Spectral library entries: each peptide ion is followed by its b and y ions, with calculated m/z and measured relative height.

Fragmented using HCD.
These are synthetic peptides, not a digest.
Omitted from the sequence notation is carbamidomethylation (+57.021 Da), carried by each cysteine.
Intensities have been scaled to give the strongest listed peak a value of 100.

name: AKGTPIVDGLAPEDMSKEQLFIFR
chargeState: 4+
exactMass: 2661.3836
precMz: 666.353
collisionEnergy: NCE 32
mz: [175.119,200.139,228.134,284.676,291.674,322.187,334.211,358.208,391.724,420.235,435.271,455.261,476.766,476.777,512.295,540.814,547.276,568.345,570.956,570.963,582.340,584.330,649.850,667.414,695.424,707.363,769.068,771.885,782.441,820.411,823.482,839.462,855.930,855.940,912.472,940.982,952.525,952.546,998.496,1023.583,1048.030,1080.620,1167.652,1298.693,1413.719,1542.762,1639.815]
intensity: [6,2,1,1,1,9,1,6,2,5,10,3,3,3,1,3,50,16,2,2,18,6,7,5,9,24,1,19,3,100,11,23,19,19,2,4,30,30,6,10,1,6,9,3,3,1,2]
ann: ["y_1","b_2","b_5^2","b_6^2","y_4^2","y_2","b_7^2","b_4","b_8^2","b_9^2","y_3","b_5","y_7^2","b_10^2","b_11^2","y_8^2","y_13^3","b_6","y_14^3","b_17^3","y_4","y_9^2","y_10^2","b_7","y_5","y_11^2","y_20^3","y_12^2","b_8","y_13^2","y_6","b_9","y_14^2","b_17^2","y_15^2","y_16^2","y_7","b_10","y_17^2","b_11","y_18^2","y_8","y_9","y_10","y_11","y_12","y_13"]

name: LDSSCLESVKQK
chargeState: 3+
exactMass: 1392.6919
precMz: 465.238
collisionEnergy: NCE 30
mz: [147.113,229.118,275.171,403.266,416.250,496.266,502.335,539.782,563.213,583.298,589.367,640.811,718.409,831.493,991.524,1078.556]
intensity: [35,59,23,40,8,55,13,40,3,90,63,100,76,47,21,5]
ann: ["y_1","b_2","y_2","y_3","y_7^2","y_8^2","y_4","y_9^2","b_5","y_10^2","y_5","y_11^2","y_6","y_7","y_8","y_9"]

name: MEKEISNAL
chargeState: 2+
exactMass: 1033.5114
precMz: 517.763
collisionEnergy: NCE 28
mz: [132.102,203.139,261.090,317.182,389.185,404.214,416.697,452.216,517.298,518.228,631.312,718.344,774.436,832.387,903.424]
intensity: [100,76,44,9,9,12,38,50,40,18,51,25,58,52,89]
ann: ["y_1","y_2","b_2","y_3","b_3","y_4","b_7^2","b_8^2","y_5","b_4","b_5","b_6","y_7","b_7","b_8"]

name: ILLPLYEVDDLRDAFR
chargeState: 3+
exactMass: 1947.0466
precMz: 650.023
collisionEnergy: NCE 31
mz: [175.119,227.175,322.187,340.259,389.222,393.224,437.312,446.735,504.249,508.251,553.783,618.304,699.836,756.378,777.437,804.904,861.446,892.464,917.989,1007.490,1106.559,1398.665]
intensity: [4,40,1,3,13,7,1,4,1,1,5,6,27,14,4,100,27,2,6,1,1,1]
ann: ["y_1","b_2","y_2","b_3","y_6^2","y_3","b_4","y_7^2","y_8^2","y_4","y_9^2","y_10^2","y_11^2","y_12^2","y_6","y_13^2","y_14^2","y_7","y_15^2","y_8","y_9","y_11"]

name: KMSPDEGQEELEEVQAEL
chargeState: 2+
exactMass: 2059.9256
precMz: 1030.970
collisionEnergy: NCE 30
mz: [132.102,260.143,261.145,332.182,347.175,460.240,559.254,566.235,622.777,687.298,688.297,745.319,751.819,801.354,865.383,873.377,900.901,965.423,1002.420,1131.462,1244.546,1373.589,1502.631]
intensity: [13,13,15,13,40,41,16,30,26,68,33,15,100,27,15,33,59,7,33,61,44,40,27]
ann: ["y_1","b_2","y_2","y_3","b_3","y_4","b_5","b_10^2","b_11^2","b_12^2","b_6","b_7","b_13^2","b_14^2","b_15^2","b_8","b_16^2","b_17^2","b_9","b_10","b_11","b_12","b_13"]

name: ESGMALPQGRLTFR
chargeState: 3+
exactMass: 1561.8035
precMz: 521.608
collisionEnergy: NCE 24
mz: [175.119,217.082,274.103,375.224,439.254,487.780,544.322,579.841,645.361,673.872,717.388]
intensity: [1,3,3,2,1,100,51,90,7,30,6]
ann: ["y_1","b_2","b_3","y_6^2","y_7^2","y_8^2","y_9^2","y_10^2","y_11^2","y_12^2","y_13^2"]